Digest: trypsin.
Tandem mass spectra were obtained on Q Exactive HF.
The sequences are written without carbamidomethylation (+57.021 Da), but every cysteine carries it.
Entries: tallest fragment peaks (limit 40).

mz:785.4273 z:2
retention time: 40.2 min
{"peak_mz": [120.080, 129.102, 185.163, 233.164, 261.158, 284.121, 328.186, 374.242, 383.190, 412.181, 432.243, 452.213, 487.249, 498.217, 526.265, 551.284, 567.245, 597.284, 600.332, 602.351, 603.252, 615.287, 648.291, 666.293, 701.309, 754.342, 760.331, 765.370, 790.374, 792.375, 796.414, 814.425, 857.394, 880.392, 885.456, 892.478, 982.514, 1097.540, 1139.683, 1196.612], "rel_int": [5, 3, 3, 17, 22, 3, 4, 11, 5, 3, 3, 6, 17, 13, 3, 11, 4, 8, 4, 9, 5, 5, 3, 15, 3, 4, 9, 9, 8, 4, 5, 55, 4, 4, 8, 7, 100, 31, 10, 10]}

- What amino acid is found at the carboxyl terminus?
  That is lysine (K).

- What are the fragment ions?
  432.24 = y4, 602.35 = y6, 814.43 = y8, 885.46 = y9, 982.51 = y10, 1097.54 = y11, 1196.61 = y12, 261.16 = b2, 374.24 = b3, 129.10 = y1-H2O, 796.41 = y8-H2O, 233.16 = a2, 284.12 = int(DPA), 328.19 = int(LVD), 383.19 = int(VDPA), 452.21 = int(PAPDA), 498.22 = int(PDAVD), 597.28 = int(PDAVDV), 120.08 = imm. F

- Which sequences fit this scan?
  FILVDPAPDAVDVAK 99%

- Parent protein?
  2-hydroxyacyl-CoA lyase (PPAR00522_LOCUS4800, A0A7S0UUS4, Polytomella parva), residues 864 to 878.

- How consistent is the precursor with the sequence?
  Since the calculated m/z is 785.4298, the error works out to -3.2 ppm.

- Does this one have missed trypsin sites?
  Zero.